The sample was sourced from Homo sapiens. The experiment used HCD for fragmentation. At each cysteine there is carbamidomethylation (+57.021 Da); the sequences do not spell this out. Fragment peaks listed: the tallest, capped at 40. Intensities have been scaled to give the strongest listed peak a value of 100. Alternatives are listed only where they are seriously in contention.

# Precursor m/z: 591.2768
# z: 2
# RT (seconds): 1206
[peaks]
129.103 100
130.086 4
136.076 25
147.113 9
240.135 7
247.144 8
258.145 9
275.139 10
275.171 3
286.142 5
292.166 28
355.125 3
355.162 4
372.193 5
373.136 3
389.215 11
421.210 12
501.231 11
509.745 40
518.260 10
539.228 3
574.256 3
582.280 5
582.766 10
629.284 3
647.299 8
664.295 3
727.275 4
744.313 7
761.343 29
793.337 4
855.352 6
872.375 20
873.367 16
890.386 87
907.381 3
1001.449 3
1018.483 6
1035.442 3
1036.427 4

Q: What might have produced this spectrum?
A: YKENEENQK 0.99

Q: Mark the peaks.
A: 147.113 (y1) | 275.171 (y2) | 389.215 (y3) | 518.260 (y4) | 647.299 (y5) | 761.343 (y6) | 890.386 (y7) | 1018.483 (y8) | 509.745 (y8^2) | 292.166 (b2) | 421.210 (b3) | 664.295 (b5) | 793.337 (b6) | 907.381 (b7) | 1035.442 (b8) | 129.103 (y1-H2O) | 130.086 (y1-NH3) | 258.145 (y2-NH3) | 372.193 (y3-NH3) | 501.231 (y4-NH3) | 629.284 (y5-H2O) | 744.313 (y6-NH3) | 872.375 (y7-H2O) | 873.367 (y7-NH3) | 1001.449 (y8-NH3) | 275.139 (b2-NH3) | 582.766 (parent-NH3^2) | 355.125 (int(ENE-H2O)) | 373.136 (int(ENE)) | 136.076 (immonium Y)